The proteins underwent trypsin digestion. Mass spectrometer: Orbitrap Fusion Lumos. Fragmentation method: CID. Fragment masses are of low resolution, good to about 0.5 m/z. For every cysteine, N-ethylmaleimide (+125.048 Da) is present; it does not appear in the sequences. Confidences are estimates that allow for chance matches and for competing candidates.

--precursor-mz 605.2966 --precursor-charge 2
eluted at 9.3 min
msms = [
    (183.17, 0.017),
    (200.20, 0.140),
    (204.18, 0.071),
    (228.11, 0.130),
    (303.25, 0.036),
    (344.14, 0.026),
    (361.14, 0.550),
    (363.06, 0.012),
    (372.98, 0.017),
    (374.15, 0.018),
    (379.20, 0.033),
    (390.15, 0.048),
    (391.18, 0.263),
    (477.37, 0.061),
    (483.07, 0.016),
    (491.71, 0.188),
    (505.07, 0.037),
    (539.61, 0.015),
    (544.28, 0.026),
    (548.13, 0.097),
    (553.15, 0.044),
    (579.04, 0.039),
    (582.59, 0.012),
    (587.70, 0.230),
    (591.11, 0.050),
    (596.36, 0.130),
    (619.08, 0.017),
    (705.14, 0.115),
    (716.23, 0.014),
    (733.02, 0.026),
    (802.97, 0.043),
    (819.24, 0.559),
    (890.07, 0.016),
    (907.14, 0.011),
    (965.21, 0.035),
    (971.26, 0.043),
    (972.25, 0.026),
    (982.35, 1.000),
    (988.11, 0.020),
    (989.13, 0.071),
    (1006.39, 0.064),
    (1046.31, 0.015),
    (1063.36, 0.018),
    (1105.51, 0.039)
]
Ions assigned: y2 = 204.18; y3 = 303.25; y4 = 390.15; y7 = 705.14; y8 = 819.24; y9 = 982.35; y9^2 = 491.71; y10^2 = 548.13; b2 = 228.11; b3 = 391.18; b4 = 505.07; b6 = 733.02; b9 = 1006.39; b10 = 1063.36; y7-H2O^2 = 344.14; y9-NH3 = 965.21; b3-NH3 = 374.15; a2 = 200.20; p-H2O^2 = 596.36
Match: NLYNNNSSVGK, probability 0.99
Molecular formula: C50H80N16O19; Mass error: +0.1 ppm; Order not fixed by the main ion series: none